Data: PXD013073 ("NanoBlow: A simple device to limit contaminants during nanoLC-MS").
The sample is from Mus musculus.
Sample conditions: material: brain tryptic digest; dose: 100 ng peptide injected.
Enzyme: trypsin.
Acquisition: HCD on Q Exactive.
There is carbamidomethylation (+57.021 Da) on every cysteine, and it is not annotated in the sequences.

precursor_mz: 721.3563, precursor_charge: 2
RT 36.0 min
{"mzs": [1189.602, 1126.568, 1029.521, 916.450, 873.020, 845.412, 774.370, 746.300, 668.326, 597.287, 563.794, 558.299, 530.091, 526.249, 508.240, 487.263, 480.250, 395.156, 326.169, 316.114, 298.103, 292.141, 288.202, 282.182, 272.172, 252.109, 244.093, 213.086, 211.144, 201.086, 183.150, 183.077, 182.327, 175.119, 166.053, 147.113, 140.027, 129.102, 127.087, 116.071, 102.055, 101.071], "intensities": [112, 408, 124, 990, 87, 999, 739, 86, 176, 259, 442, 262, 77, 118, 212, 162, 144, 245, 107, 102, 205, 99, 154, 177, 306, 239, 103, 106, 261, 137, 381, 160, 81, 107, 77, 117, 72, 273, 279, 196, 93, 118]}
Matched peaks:
175.119 → y(1)+ +R
272.172 → y(2)+ +P
487.263 → y(4)+ +SQ
558.299 → y(5)+ +A
774.370 → y(7)+ +SE
845.412 → y(8)+ +A
916.450 → y(9)+ +A
1029.521 → y(10)+ +L
563.794 → y(11)++ +P
201.086 → b(2)+ +EA
316.114 → b(3)+ +D
526.249 → b(5)+ +PL
597.287 → b(6)+ +A
668.326 → b(7)+ +A
183.077 → b(2)-H2O+
298.103 → b(3)-H2O+
395.156 → b(4)-H2O+
508.240 → b(5)-H2O+
102.055 → a(1)+
183.150 → internal PL-CO
211.144 → internal PL
213.086 → internal DP
282.182 → internal PLA
326.169 → internal DPL
101.071 → immonium Q
Best hit: EADPLAASEASQPR
ID confidence: firm
Close rivals: none
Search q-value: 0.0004; Protein: Phosphatidylinositol 4-kinase alpha (Pi4ka, E9Q3L2); Position in protein: 1276-1289